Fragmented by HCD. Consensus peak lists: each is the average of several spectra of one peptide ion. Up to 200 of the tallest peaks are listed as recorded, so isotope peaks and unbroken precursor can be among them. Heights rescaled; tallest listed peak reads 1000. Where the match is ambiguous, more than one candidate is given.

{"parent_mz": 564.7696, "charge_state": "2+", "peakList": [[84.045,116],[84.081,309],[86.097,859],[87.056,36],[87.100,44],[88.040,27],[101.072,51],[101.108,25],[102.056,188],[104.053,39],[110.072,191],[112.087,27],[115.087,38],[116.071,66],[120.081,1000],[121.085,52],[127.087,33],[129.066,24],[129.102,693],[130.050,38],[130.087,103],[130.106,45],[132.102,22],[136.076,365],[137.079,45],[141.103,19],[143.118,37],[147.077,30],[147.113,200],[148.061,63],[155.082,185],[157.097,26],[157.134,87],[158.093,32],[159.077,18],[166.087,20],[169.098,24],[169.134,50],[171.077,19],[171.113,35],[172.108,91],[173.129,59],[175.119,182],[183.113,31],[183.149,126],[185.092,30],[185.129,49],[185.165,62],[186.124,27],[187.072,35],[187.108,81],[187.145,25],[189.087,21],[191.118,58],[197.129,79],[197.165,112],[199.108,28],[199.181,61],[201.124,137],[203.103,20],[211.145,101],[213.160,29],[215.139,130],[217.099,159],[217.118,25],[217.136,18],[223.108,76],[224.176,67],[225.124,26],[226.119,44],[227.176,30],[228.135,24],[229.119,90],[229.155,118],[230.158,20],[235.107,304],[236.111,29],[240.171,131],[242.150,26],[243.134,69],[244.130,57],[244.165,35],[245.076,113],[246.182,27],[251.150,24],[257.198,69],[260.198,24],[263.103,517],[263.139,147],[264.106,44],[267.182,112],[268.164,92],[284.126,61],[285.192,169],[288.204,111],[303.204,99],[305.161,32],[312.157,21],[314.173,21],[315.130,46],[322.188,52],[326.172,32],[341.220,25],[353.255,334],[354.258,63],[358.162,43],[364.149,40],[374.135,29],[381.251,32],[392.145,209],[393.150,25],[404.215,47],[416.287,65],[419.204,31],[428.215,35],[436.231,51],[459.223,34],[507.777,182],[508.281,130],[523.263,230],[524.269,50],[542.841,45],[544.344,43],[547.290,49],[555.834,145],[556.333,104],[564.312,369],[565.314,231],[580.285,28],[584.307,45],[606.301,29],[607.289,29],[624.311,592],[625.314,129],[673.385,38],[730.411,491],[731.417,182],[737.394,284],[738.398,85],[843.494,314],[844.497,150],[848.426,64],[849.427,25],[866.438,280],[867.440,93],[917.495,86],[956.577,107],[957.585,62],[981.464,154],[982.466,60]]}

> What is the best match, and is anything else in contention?
FDELTSNFR (very high, 99%)

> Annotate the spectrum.
84.045 E-H2O immonium | 86.097 L/I immonium | 87.056 N immonium | 87.100 L/I immonium iso1 | 88.040 D immonium | 102.056 E immonium | 112.087 R-NH3 immonium | 120.081 F immonium | 121.085 F immonium iso1 | 158.093 y1-NH3 | 175.119 y1 | 235.107 a2 | 236.111 a2 iso1 | 263.103 b2 | 264.106 b2 iso1 | 305.161 y2-NH3 | 322.188 y2 | 358.162 DEL internal | 364.149 a3 | 374.135 b3-H2O | 392.145 b3 | 393.150 b3 iso1 | 419.204 y3-NH3 | 436.231 y3 | 523.263 y4 | 524.269 y4 iso1 | 607.289 y5-NH3 | 624.311 y5 | 625.314 y5 iso1 | 737.394 y6 | 738.398 y6 iso1 | 848.426 y7-H2O | 849.427 y7-H2O iso1 | 866.438 y7 | 867.440 y7 iso1 | 981.464 y8 | 982.466 y8 iso1